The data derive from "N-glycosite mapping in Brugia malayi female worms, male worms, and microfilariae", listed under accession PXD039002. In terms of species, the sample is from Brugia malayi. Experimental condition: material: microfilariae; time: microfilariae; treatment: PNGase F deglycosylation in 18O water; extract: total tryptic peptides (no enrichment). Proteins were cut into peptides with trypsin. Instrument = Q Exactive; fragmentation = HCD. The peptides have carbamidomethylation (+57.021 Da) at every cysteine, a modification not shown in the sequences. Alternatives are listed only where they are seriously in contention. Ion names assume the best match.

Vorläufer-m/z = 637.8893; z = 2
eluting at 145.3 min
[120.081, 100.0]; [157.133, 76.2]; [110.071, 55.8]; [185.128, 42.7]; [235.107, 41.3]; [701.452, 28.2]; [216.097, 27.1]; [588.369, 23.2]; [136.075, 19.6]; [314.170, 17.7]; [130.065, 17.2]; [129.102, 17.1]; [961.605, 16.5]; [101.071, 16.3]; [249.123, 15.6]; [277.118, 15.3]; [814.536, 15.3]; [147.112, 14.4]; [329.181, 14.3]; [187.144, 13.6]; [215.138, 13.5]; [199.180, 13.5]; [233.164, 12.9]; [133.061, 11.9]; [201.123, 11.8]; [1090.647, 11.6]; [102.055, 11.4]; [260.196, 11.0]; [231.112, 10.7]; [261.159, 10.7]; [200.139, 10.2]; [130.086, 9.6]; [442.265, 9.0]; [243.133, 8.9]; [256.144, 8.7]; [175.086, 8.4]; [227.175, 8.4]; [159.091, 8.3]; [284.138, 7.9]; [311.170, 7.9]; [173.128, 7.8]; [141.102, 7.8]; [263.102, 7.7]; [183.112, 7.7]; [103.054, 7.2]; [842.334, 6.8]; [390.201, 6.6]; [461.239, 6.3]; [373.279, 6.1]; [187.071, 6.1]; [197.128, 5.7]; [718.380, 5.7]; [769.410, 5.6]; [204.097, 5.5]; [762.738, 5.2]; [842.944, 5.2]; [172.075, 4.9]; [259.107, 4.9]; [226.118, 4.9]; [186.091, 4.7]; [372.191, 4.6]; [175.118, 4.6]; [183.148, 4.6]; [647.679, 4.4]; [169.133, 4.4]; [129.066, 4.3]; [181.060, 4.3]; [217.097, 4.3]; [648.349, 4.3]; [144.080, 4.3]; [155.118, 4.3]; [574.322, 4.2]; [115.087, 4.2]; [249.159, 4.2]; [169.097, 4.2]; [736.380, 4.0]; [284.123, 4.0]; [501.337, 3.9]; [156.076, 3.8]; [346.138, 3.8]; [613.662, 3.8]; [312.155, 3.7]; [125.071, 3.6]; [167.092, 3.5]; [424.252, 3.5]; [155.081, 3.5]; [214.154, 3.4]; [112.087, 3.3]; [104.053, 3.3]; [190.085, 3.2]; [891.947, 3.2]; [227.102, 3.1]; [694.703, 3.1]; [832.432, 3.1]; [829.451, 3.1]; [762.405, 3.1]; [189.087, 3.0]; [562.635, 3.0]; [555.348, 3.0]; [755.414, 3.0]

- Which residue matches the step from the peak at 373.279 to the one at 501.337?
  Measured gap 128.058 versus residue mass 128.059: a match to glutamine (Q).

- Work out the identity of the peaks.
  147.11: y1 +K
260.20: y2 +L
373.28: y3 +I
501.34: y4 +Q
588.37: y5 +S
701.45: y6 +I
814.54: y7 +I
961.61: y8 +F
1090.65: y9 +E
185.13: b2 +AL
314.17: b3 +E
461.24: b4 +F
574.32: b5 +I
129.10: y1-H2O
130.09: y1-NH3
157.13: a2
311.17: int(ISQ-H2O)
329.18: int(ISQ)
372.19: int(LEF-H2O)
390.20: int(LEF)
442.27: int(IISQ)
101.07: imm(Q)
102.06: imm(E)
120.08: imm(F)

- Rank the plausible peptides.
  ALEFIISQILK, probability 99%